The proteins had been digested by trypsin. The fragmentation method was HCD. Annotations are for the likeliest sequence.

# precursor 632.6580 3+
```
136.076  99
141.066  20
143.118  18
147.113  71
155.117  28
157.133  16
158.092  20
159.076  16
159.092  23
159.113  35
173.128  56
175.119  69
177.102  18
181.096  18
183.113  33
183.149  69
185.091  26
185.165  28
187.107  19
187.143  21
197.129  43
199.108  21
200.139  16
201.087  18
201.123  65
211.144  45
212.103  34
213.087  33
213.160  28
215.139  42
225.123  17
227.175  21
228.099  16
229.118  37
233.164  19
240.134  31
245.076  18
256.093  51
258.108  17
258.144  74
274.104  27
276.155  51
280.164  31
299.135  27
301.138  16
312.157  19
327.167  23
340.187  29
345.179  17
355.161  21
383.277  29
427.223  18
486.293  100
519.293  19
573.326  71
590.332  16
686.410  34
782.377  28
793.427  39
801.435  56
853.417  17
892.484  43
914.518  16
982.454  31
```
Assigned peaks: y1 +K 147.113; y2 +E 276.155; y4 +PI 486.293; y5 +S 573.326; y6 +I 686.410; y7 +D 801.435; y8 +I 914.518; b2 +VP 197.129; b3 +D 312.157; b9 782.377; b10 +A 853.417; b11 +E 982.454; y2-H2O 258.144; internal-GAE 258.108; internal-PIE 340.187
Proposed sequence: VPDPTGTGGAEIDISPIEK (99%)
Formula: C82H134N20O31 | Precursor mass error: -0.1 ppm | Share of listed intensity explained: 31% | Cleavages seen: 11 of 18 | Order taken from the database: V1-P2, P4-G9, P16-I17